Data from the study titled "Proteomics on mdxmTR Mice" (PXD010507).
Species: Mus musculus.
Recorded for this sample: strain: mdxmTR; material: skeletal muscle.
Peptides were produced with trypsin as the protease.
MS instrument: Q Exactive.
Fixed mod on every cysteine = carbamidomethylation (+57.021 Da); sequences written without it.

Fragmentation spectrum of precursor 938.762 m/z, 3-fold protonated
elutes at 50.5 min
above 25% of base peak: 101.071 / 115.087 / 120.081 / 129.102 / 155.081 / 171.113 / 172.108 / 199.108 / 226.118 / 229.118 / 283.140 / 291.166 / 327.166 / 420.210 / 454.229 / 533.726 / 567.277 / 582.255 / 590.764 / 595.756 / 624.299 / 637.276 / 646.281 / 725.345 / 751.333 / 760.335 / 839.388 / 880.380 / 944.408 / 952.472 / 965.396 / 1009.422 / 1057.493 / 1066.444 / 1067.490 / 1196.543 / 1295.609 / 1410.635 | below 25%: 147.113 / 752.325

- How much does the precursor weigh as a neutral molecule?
  Take the m/z, subtract 1.00728, multiply what remains by 3, and you get 2813.264 Da.

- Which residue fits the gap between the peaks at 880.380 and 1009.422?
  Measured gap 129.042 versus residue mass 129.043: a match to glutamate (E).

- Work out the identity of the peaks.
  - y1, 147.113
- y3, 291.166
- y4, 420.210
- y5, 567.277
- y6, 624.299
- y7, 725.345
- y8, 839.388
- y9, 952.472
- y10, 1067.490
- y11, 1196.543
- y12, 1295.609
- y13, 1410.635
- b2, 199.108
- b4, 327.166
- b8, 751.333
- b9, 880.380
- b10, 1009.422
- b11, 1066.444
- b11++, 533.726
- b12++, 582.255
- b13++, 646.281
- b15++, 760.335
- y1-H2O, 129.102
- b13-H2O++, 637.276
- a2, 171.113
- int(PG), 155.081
- int(PQ), 226.118
- int(LD), 229.118
- int(GPQ), 283.140
- int(PQLD), 454.229
- immonium Q, 101.071
- immonium F, 120.081

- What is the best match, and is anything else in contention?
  {"TPGATGHEEEGPQLDVEDLNTGFEGSK": 0.99}

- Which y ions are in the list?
  y1, y3, y4, y5, y6, y7, y8, y9, y10, y11, y12 and y13.